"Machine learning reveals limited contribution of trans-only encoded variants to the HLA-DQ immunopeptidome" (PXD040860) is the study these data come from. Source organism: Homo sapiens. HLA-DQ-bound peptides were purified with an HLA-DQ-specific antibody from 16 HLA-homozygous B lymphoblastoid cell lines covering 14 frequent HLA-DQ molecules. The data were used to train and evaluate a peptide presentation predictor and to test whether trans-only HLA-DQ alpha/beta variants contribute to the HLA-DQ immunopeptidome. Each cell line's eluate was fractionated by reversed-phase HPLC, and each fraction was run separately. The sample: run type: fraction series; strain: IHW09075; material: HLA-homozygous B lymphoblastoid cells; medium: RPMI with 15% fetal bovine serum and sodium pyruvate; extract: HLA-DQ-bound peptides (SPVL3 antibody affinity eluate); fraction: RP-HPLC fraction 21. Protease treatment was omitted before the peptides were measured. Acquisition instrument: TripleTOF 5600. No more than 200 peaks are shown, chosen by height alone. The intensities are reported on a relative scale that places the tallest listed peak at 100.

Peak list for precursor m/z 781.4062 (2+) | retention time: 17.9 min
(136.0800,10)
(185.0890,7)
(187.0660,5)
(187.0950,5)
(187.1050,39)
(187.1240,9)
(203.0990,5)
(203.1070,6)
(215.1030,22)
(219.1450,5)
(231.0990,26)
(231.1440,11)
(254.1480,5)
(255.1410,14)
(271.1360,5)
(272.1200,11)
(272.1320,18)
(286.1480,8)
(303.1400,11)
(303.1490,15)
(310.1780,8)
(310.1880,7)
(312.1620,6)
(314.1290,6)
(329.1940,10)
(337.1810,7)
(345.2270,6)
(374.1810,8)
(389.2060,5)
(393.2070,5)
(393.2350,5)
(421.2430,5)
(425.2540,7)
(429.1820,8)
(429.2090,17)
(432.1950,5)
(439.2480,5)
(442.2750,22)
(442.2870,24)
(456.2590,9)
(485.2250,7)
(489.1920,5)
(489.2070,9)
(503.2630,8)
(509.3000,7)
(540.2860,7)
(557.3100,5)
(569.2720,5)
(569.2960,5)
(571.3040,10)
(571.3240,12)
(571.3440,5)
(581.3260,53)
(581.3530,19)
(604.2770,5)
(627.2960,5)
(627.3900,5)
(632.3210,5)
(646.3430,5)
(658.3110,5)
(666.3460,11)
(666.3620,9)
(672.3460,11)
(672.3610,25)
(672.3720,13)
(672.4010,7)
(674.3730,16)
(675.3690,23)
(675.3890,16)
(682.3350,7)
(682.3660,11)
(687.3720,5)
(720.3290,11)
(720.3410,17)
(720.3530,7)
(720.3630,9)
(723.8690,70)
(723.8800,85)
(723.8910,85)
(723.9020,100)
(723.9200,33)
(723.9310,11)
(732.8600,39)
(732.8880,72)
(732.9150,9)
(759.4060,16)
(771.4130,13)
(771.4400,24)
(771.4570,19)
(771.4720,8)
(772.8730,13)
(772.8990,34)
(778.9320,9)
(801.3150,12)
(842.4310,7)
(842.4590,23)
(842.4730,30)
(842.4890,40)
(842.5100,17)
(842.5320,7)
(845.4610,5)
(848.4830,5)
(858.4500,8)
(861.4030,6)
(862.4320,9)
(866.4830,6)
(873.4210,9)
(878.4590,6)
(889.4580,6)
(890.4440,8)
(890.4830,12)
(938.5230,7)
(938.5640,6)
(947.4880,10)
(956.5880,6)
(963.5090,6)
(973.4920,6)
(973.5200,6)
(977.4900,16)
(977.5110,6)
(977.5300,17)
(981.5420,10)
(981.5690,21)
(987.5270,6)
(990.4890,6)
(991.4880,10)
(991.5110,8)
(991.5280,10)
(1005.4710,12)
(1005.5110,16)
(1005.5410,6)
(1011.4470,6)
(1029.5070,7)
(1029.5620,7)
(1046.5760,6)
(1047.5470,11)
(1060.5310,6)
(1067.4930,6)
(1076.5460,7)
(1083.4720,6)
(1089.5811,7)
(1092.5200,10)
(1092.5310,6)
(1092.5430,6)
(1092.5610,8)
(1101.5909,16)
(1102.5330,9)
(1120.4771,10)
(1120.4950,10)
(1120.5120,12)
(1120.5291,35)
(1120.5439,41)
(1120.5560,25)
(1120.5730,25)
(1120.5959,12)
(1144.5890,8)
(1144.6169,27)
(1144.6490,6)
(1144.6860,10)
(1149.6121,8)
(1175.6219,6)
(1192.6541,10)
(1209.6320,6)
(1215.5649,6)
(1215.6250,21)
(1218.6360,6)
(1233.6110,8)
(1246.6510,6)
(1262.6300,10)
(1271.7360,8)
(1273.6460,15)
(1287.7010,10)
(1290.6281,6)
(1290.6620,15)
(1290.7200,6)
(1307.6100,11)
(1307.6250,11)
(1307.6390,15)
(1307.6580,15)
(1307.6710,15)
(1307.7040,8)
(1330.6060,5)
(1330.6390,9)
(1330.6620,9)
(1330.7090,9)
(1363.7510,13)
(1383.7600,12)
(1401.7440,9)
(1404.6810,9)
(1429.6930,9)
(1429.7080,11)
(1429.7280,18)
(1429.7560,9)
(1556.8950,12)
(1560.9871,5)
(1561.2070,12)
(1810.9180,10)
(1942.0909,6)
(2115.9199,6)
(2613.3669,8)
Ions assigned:
723.8910	y13++
723.8690	b13++
581.3260	y10++
187.1050	a2+
1120.5291	b10+
772.8990	precursor-NH3++
842.4730	y8+
1144.6169	y10-NH3+
771.4400	y7+
442.2750	y4+
215.1030	b2+
1215.6250	b11-H2O+
1290.6620	b12+
255.1410	y2-NH3+
672.3720	y6+
571.3240	y5+
720.3290	b6+
272.1200	b3+
1429.7080	b13-NH3+
1262.6300	a12+
991.4880	b9+
981.5420	y9-NH3+
329.1940	y3+
873.4210	b8-NH3+
1102.5330	b10-H2O+
862.4320	a8+
456.2590	internal-ELGR
1429.7560	y13-NH3+
1330.6620	y12-NH3+
1233.6110	b11+
890.4440	b8+
425.2540	y4-NH3+
1092.5310	a10+
973.4920	b9-H2O+
312.1620	y3-NH3+
Rank 1: DVGEYRAVTELGRP (confident)
Elemental formula: C67H108N20O23
Calculated monoisotopic mass: 1560.7896 Da
Backbone bonds with an ion: 12 of 13
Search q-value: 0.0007
Residues the ladder does not order: Y5-R6